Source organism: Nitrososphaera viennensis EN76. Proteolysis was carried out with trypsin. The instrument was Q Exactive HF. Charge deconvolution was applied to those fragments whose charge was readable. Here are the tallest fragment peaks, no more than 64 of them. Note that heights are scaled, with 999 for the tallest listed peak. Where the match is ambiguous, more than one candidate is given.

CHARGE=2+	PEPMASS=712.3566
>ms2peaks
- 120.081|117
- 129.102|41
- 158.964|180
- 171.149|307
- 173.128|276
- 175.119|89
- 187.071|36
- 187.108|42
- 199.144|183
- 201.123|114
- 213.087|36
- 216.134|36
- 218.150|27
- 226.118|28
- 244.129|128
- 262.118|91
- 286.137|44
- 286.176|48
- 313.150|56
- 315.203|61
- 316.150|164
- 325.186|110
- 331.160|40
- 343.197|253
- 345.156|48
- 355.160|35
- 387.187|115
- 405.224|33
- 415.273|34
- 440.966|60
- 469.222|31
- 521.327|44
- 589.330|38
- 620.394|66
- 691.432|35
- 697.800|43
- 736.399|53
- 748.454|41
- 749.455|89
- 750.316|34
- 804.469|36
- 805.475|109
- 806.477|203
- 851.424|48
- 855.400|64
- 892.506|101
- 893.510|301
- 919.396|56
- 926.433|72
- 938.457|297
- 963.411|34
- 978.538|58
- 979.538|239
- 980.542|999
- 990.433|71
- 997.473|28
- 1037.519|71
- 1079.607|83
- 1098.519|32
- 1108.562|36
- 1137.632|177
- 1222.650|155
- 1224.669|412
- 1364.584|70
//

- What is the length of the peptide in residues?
  14 amino acid residues.

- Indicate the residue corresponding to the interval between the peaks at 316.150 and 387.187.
  Subtraction gives 71.037, which matches the residue mass of alanine (A) (71.037).

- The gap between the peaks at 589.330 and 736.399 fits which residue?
  The interval measures 147.069 and matches phenylalanine (F), residue mass 147.068.

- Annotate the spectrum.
  218.15	y(2)
589.33	y(6)
736.40	y(7)
851.42	y(8)
938.46	y(9)
1037.52	y(10)
1108.56	y(11)
201.12	b(2)
316.15	b(3)
387.19	b(4)
129.10	y(1)-H2O
173.13	a(2)
120.08	F immonium

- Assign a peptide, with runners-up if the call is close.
    SIDAVSDFGTNVAK [firm, 99%]

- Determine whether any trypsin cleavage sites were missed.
  None.

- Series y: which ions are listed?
  y2, y6, y7, y8, y9, y10 and y11.

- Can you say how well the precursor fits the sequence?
  A theoretical m/z of 712.3568 puts the error at -0.3 ppm.

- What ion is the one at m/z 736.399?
  The peak at m/z 736.399 comes from y(7), that is, the last 7 residues (FGTNVAK), charge 1+.